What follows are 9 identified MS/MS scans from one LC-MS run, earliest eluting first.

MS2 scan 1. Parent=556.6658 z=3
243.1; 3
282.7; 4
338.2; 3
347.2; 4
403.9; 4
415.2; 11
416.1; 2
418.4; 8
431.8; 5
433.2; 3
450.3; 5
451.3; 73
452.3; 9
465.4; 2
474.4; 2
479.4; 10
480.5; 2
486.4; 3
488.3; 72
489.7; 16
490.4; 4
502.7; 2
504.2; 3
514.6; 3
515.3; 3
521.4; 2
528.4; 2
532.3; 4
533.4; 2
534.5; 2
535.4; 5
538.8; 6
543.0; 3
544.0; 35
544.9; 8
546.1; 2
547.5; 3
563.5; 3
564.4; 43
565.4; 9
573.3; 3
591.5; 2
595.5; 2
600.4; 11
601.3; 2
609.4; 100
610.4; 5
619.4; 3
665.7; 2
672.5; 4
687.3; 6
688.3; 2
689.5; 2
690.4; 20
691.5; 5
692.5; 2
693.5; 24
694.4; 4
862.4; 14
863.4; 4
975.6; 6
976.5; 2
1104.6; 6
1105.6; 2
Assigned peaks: y2++ = 282.7 | y3++ = 347.2 | b1 = 418.4 | y1 = 451.3 | y1 13C = 452.3 | b7-H2O++ = 479.4 | b7++ = 488.3 | y6++ = 489.7 | b2-NH3 = 515.3 | b2 = 532.3 | b2 13C = 533.4 | b8-H2O++ = 544.0 | y2 = 564.4 | y2 13C = 565.4 | b9-H2O++ = 600.4 | b9++ = 609.4 | b3 = 619.4 | b4-H2O = 672.5 | b4 = 690.4 | b4 13C = 691.5 | y3 = 693.5 | y3 13C = 694.4 | b6 = 862.4 | b7 = 975.6 | b7 13C = 976.5 | b8 = 1104.6 | b8 13C = 1105.6
Candidate peptides:
1) [TMTpro]-INSAN[Deamidated]GLEIK[TMTpro] (confidence 95%)
Molecular formula: C61[13C]14H128N14[15N]4O23 | Calculated monoisotopic mass: 1666.9751 Da

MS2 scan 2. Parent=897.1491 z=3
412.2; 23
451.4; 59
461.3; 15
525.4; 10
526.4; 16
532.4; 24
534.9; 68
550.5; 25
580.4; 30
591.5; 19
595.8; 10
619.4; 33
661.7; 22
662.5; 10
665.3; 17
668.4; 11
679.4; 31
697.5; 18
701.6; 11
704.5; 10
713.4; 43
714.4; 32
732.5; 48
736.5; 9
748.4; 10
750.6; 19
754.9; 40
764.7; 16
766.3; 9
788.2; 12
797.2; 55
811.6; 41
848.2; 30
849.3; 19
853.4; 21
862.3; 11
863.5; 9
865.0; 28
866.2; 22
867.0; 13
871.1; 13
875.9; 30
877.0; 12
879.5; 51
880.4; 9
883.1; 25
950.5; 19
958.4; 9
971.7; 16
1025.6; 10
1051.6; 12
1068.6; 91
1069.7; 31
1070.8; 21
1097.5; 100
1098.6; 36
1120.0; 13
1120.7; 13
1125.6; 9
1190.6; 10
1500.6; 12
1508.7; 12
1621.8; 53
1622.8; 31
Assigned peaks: y1 = 451.4 | y2-H2O = 532.4 | y6++ = 534.9 | y2 = 550.5 | y7++ = 591.5 | y14+++ = 619.4 | b10++ = 661.7 | b11++ = 697.5 | y3 = 713.4 | y11++ = 748.4 | b12++ = 754.9 | y12++ = 797.2 | b13++ = 811.6 | b6 = 950.5 | y5 = 971.7 | y6-NH3 = 1051.6 | y6 = 1068.6 | y6 13C = 1069.7 | b7 = 1097.5 | b7 13C = 1098.6 | b18++ = 1120.0 | b12 = 1508.7 | b13 = 1621.8 | b13 13C = 1622.8
Candidate peptides:
1) [TMTpro]-SQSDLDFPGAADIPTR[Deamidated]YVK[TMTpro] (confidence 90%)
Molecular formula: C108[13C]14H191N25[15N]4O38 | Calculated monoisotopic mass: 2688.4256 Da

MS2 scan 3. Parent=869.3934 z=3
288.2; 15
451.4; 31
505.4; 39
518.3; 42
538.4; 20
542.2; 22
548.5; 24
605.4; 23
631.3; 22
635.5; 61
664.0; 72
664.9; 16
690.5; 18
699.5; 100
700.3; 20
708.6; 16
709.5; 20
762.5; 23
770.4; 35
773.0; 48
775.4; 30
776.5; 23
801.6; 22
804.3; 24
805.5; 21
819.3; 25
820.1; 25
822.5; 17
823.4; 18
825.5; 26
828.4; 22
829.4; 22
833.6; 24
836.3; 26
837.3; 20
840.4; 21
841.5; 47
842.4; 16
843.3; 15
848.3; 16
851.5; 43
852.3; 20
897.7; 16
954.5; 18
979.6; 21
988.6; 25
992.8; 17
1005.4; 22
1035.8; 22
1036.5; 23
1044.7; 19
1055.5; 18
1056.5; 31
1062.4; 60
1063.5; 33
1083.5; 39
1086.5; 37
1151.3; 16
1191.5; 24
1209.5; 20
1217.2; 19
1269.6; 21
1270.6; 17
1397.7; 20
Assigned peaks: y2 = 288.2 | y4 = 518.3 | y11++ = 605.4 | y5 = 631.3 | b7++ = 635.5 | b8++ = 664.0 | b9++ = 699.5 | b3 = 709.5 | y14++ = 762.5 | b10++ = 773.0 | y7 = 775.4 | b11++ = 801.6 | b4 = 823.4 | b5 = 954.5 | b15-H2O++ = 979.6 | b15++ = 988.6 | y9 = 1005.4 | a6 = 1055.5 | y10 = 1062.4 | y10 13C = 1063.5 | b6 = 1083.5 | y11 = 1209.5 | b7 = 1269.6 | b7 13C = 1270.6 | b9 = 1397.7
Candidate peptides:
1) [TMTpro]-MC[Carbamidomethyl]INMEWGAFGDDGSLN[Deamidated]DIR (confidence 95%)
Molecular formula: C104[13C]7H169N27[15N]2O37S3 | Calculated monoisotopic mass: 2605.1572 Da

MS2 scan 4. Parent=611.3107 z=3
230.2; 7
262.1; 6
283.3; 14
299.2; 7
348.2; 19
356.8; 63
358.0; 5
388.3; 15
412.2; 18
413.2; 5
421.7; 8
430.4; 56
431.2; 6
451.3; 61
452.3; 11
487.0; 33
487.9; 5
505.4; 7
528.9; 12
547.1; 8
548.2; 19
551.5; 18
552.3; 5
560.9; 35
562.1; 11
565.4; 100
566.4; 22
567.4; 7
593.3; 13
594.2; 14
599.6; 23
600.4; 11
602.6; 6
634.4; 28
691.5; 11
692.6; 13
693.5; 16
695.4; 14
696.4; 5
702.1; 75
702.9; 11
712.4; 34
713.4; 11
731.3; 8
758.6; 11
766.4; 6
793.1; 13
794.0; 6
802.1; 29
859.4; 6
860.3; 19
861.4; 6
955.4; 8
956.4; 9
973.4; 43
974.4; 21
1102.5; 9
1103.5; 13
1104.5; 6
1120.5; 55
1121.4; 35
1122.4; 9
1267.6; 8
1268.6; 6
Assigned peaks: b2 = 230.2 | y2++ = 283.3 | b3-H2O = 299.2 | y3++ = 356.8 | b4-H2O = 412.2 | b7-H2O++ = 421.7 | y1 = 451.3 | y1 13C = 452.3 | y5++ or b8++ = 487.0 | y6++ = 551.5 | b9++ = 560.9 | y2 = 565.4 | y2 13C = 566.4 | b10++ = 634.4 | b11++ = 691.5 | y3-NH3 = 695.4 | y3-NH3 13C = 696.4 | y8++ = 702.1 | y3 = 712.4 | y3 13C = 713.4 | b6 = 731.3 | y9++ = 758.6 | y10-H2O++ = 793.1 | y10++ = 802.1 | b7 = 860.3 | b7 13C = 861.4 | b8-H2O = 955.4 | b8-NH3 = 956.4 | b8 = 973.4 | b8 13C = 974.4 | b9-H2O = 1102.5 | b9-NH3 = 1103.5 | b9-NH3 13C = 1104.5 | b9 = 1120.5 | b9 13C = 1121.4 | b10 = 1267.6 | b10 13C = 1268.6
Candidate peptides:
1) NDSIWDELFFNK[TMTpro] (confidence 99%)
Molecular formula: C79[13C]7H123N17[15N]2O25 | Calculated monoisotopic mass: 1830.9113 Da

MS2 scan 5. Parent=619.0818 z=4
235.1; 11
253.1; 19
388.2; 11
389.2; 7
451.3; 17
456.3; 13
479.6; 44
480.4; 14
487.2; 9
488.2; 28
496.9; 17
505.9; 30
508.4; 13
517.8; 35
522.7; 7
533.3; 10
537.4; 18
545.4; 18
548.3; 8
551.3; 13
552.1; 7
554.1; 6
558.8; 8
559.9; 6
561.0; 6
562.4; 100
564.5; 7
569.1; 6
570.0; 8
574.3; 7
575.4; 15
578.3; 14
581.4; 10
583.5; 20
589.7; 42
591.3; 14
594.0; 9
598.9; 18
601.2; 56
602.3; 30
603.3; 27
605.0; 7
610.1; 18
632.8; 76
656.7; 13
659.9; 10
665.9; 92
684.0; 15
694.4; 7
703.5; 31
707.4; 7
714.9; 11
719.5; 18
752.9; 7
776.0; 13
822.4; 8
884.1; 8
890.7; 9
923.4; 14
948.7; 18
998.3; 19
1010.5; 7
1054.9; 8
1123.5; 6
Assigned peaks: y2-H2O = 235.1 | y2 = 253.1 | b11+++ = 517.8 | y14+++ = 522.7 | y10-H2O++ or b12-H2O+++ = 545.4 | b7++ = 558.8 | y5 = 578.3 | b2 = 581.4 | b13+++ = 589.7 | b14+++ = 632.8 | b15+++ = 665.9 | b9++ = 684.0 | b3 = 694.4 | b16+++ = 703.5 | y6 = 707.4 | y13++ = 714.9 | b10++ = 719.5 | b11++ = 776.0 | y7 = 822.4 | b13++ = 884.1 | y16++ = 890.7 | y8 = 923.4 | b14++ = 948.7 | b15++ = 998.3 | b16++ = 1054.9
Candidate peptides:
1) [TMTpro]-M[Oxidation]EIVDHALHALTDEVIIPH (confidence 99%)
Molecular formula: C104[13C]7H178N26[15N]2O33S | Calculated monoisotopic mass: 2472.3007 Da

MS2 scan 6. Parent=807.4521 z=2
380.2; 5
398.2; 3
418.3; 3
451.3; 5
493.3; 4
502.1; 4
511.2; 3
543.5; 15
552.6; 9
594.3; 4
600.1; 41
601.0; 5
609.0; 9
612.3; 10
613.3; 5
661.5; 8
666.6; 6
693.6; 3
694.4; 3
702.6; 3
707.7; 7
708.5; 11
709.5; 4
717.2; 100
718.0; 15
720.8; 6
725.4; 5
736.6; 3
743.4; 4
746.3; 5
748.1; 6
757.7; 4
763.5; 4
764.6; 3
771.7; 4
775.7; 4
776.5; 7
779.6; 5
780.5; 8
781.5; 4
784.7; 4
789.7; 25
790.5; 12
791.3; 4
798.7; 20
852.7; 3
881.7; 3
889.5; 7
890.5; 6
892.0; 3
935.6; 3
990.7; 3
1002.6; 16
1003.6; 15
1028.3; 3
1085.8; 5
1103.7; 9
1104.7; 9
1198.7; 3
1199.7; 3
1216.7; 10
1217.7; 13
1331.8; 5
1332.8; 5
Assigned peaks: y3-H2O = 380.2 | y3 = 398.2 | b1 = 418.3 | y4-H2O = 493.3 | y4 = 511.2 | y5-H2O = 594.3 | y5 = 612.3 | y5 13C = 613.3 | a4 = 661.5 | y6 = 725.4 | b5 = 776.5 | prec-H2O++ = 798.7 | b6 = 889.5 | b7 = 1002.6 | b8 = 1103.7 | b9-H2O = 1198.7 | b9 = 1216.7 | b10 = 1331.8
Candidate peptides:
1) [TMTpro]-LVDGSLLTLDTY (confidence 99%)
Molecular formula: C67[13C]7H121N13[15N]2O24 | Calculated monoisotopic mass: 1612.8884 Da

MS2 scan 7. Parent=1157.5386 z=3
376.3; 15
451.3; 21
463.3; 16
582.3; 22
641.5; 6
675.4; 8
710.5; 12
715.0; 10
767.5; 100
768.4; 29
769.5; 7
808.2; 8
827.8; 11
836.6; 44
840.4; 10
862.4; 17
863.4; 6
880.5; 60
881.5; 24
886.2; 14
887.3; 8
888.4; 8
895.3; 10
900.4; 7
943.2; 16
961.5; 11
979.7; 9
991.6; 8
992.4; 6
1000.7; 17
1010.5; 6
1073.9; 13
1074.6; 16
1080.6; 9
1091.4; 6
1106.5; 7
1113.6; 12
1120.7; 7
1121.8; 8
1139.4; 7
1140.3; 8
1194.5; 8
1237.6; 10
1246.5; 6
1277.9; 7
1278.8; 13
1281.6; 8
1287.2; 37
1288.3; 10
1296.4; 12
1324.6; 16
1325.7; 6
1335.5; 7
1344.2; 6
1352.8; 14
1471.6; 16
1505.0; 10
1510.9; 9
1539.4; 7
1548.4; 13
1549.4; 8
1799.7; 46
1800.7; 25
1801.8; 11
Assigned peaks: b1 = 376.3 | y1 = 451.3 | b2 = 463.3 | y2 = 582.3 | y9++ = 641.5 | b4 = 675.4 | y3 = 710.5 | y10++ = 715.0 | y4 = 767.5 | y4 13C = 768.4 | y12++ = 808.2 | y13++ = 836.6 | y5 = 880.5 | y5 13C = 881.5 | y14++ = 886.2 | b6 = 895.3 | b13++ = 900.4 | y15++ = 943.2 | y6-H2O = 961.5 | y6 = 979.7 | y16-H2O++ = 991.6 | y16++ = 1000.7 | b7 = 1010.5 | y17++ = 1073.9 | y7 = 1080.6 | b18++ = 1139.4 | b20-H2O++ = 1237.6 | b20++ = 1246.5 | b21-H2O++ = 1287.2 | b21++ = 1296.4 | b9 = 1324.6 | b9 13C = 1325.7 | b22++ = 1352.8 | b10 = 1471.6 | y24++ = 1505.0 | b25++ = 1510.9 | y25-H2O++ = 1539.4 | y25++ = 1548.4 | b13 = 1799.7 | b13 13C = 1800.7
Candidate peptides:
1) [TMTpro]-ASPDGYDC[Trioxidation]YFDNVGGEFSNTVIGQMK[TMTpro] (confidence 85%)
2) anything else (confidence 15%)
Molecular formula: C138[13C]14H226N32[15N]4O52S2 | Calculated monoisotopic mass: 3469.5939 Da

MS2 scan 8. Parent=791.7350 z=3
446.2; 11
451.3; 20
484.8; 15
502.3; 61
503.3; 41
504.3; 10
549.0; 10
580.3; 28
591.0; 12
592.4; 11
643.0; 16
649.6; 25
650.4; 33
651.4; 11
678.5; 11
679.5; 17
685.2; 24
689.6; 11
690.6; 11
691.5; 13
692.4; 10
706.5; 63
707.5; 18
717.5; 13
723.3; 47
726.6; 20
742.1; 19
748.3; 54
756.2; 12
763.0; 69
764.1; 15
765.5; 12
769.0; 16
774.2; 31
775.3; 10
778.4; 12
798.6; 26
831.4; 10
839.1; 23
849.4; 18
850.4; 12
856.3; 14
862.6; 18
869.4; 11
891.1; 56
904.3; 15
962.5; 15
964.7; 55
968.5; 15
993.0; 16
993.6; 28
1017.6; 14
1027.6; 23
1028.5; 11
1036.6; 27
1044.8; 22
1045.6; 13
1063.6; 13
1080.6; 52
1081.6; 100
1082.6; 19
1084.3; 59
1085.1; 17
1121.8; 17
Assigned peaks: y5 = 446.2 | y7 = 650.4 | y7 13C = 651.4 | b10++ = 706.5 | b11++ = 763.0 | y8 = 778.4 | b12++ = 798.6 | y9-H2O = 831.4 | y9 = 849.4 | y9 13C = 850.4 | b13++ = 862.6 | b5 = 869.4 | b14++ = 891.1 | y10 = 962.5 | b15++ = 964.7 | b6 = 968.5 | b16++ = 993.0 | b17++ = 1036.6 | b18-H2O++ = 1084.3 | b19++ = 1121.8
Candidate peptides:
1) [TMTpro]-NYDGDVQSDILAQGFGSLGL (confidence 90%)
Molecular formula: C98[13C]7H162N24[15N]2O36 | Calculated monoisotopic mass: 2372.1821 Da

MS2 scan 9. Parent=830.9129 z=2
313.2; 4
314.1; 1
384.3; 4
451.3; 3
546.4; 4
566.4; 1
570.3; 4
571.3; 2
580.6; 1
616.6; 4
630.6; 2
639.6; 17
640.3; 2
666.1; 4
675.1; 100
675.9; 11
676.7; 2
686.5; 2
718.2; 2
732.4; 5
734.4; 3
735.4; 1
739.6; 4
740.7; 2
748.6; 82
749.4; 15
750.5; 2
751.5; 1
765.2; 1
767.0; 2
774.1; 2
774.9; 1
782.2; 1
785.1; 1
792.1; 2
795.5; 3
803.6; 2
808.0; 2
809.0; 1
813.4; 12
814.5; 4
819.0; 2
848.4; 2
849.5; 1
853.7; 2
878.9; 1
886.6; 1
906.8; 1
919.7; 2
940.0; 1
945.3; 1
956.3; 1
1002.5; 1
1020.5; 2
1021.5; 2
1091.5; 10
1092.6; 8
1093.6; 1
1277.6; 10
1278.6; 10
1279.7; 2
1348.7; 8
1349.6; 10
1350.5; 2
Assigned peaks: y2 = 313.2 | y3 = 384.3 | y4 = 570.3 | y7-H2O = 795.5 | y7 = 813.4 | y7 13C = 814.5 | b5 = 848.4 | b5 13C = 849.5 | b8 = 1091.5 | b8 13C = 1092.6 | b9 = 1277.6 | b9 13C = 1278.6 | b10 = 1348.7
Candidate peptides:
1) [TMTpro]-IDSDLGDAWAFF (confidence 90%)
Molecular formula: C72[13C]7H110N14[15N]2O23 | Calculated monoisotopic mass: 1659.8105 Da

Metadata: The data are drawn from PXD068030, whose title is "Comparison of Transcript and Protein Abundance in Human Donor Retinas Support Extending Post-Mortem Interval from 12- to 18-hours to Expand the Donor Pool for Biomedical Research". In terms of species, the sample is from Homo sapiens. The study tested whether extending the post-mortem interval from 12 to 18 hours changes transcript and protein abundance in human donor retinas. Paired eyes from 7 donors were used: the right eye retina was preserved at 12 hours and the left eye at 18 hours. Proteins were measured by TMTpro 16-plex quantitative proteomics, with all samples in one multiplex split into high-pH fractions. The peptides result from digestion with trypsin. For these measurements the instrument was Orbitrap Eclipse and fragmentation was done by CID. Fragment tolerance: 0.5 m/z.